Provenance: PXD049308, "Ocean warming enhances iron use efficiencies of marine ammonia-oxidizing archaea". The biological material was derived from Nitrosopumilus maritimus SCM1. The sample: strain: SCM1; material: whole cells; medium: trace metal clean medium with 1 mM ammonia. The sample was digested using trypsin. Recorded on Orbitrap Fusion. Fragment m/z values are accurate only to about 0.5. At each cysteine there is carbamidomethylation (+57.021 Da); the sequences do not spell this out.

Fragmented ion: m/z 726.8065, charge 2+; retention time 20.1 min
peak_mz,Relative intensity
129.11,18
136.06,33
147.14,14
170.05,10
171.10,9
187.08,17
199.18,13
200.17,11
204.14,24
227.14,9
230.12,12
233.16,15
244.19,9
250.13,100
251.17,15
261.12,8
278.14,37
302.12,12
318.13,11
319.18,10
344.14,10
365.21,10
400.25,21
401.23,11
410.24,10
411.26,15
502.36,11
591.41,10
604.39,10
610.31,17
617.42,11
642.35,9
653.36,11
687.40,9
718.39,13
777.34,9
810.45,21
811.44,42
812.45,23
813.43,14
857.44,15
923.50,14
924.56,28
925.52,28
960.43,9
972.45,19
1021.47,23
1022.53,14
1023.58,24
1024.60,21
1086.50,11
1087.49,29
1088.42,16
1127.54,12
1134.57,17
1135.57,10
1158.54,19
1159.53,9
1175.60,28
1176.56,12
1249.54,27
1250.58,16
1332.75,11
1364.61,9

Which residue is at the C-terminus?
Alanine, A.

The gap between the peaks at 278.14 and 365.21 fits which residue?
They sit 87.07 apart, and that matches serine (S) (residue mass 87.03).

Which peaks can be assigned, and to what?
204.14 y2+, 319.18 y3+, 960.43 y8+, 1175.60 y10+, 278.14 b2+, 365.21 b3+, 777.34 b6+, 1021.47 b8+, 1134.57 b9+, 1249.54 b10+, 187.08 y2-NH3+, 302.12 y3-NH3+, 1158.54 y10-NH3+, 261.12 b2-NH3+, 250.13 a2+, 136.06 imm. Y, 1022.53 b8+ 13C, 1135.57 b9+ 13C, 1159.53 y10-NH3+ 13C, 1176.56 y10+ 13C, 1250.58 b10+ 13C

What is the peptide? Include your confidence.
NYSQFHDELDNA (prob. 99%)

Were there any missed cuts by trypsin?
Missed cleavages: none.

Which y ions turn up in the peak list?
y2, y3, y8 and y10.